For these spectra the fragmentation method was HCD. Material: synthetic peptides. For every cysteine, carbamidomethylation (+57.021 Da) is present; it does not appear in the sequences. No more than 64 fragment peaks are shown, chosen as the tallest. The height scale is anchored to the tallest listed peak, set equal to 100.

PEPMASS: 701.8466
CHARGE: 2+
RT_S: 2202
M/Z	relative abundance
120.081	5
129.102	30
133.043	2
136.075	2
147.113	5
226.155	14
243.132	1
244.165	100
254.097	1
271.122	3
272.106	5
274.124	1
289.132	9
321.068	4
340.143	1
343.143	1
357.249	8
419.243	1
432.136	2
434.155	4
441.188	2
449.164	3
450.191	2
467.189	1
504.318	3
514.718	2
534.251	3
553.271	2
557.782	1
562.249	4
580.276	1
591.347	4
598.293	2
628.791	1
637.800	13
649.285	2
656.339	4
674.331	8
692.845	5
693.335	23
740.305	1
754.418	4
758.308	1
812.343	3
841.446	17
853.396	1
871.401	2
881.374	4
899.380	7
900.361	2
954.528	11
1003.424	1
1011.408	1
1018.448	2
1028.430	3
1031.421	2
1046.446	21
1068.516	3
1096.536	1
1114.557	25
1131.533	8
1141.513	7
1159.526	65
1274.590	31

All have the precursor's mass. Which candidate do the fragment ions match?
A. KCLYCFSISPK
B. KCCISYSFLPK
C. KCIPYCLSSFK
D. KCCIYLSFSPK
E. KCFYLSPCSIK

B, sequence KCCISYSFLPK. In terms of matched b and y ions, the counts are 10 for A, 23 for B, 7 for C, 14 for D and 7 for E.

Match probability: 99%
Marked peaks: 120.081 [imm F] | 129.102 [y1-H2O] | 133.043 [imm C(cam)] | 136.075 [imm Y] | 147.113 [y1] | 226.155 [y2-H2O] | 244.165 [y2] | 271.122 [b2-H2O] | 272.106 [b2-NH3] | 274.124 [int. CI] | 289.132 [b2] | 321.068 [int. CC] | 357.249 [y3] | 432.136 [b3-NH3] | 434.155 [int. CCI] | 441.188 [b7-H2O++] | 449.164 [b3] | 450.191 [b7++] | 504.318 [y4] | 514.718 [b8-H2O++] | 534.251 [a4] | 557.782 [y9++] | 562.249 [b4] | 580.276 [b9++] | 591.347 [y5] | 628.791 [b10++] | 637.800 [y10++] | 649.285 [b5] | 692.845 [precursor-H2O++] | 693.335 [precursor-NH3++] | 754.418 [y6] | 812.343 [b6] | 841.446 [y7] | 881.374 [b7-H2O] | 899.380 [b7] | 954.528 [y8] | 1018.448 [a8] | 1028.430 [b8-H2O] | 1046.446 [b8] | 1096.536 [y9-H2O] | 1114.557 [y9] | 1131.533 [a9] | 1141.513 [b9-H2O] | 1159.526 [b9] | 1274.590 [y10]